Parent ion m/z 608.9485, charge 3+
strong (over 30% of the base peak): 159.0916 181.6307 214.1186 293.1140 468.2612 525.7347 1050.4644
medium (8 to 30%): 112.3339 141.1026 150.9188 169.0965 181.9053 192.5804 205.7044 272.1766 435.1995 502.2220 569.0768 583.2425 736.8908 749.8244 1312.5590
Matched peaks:
* 1050.4644 = y8
* 214.1186 = b2
* 525.7347 = y8^2+
* 159.0916 = immonium W
* 293.1140 = y2-H2O
* 749.8244 = y11^2+
* 1312.5590 = y10
Sequence: VNLWFDPSRDFHEY (0.90)
Molecular formula: C86H113N21O24
Error: -1.7 ppm
Bonds covered: 4 of 13
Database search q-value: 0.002
Termini: one end was not made by the enzyme
Residues whose order the peaks leave open: V1-N2, F5-D6, P7-Y14

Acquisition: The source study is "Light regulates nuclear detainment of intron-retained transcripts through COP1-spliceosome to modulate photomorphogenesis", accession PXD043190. The biological source of the sample is Arabidopsis thaliana. Recorded for this sample: genotype: DCS1 overexpression (YFP tag); treatment: immunoprecipitation bait DCS1 (YFP tag). Proteins were cut into peptides with trypsin. Spectra from Orbitrap Fusion, fragmentation method HCD.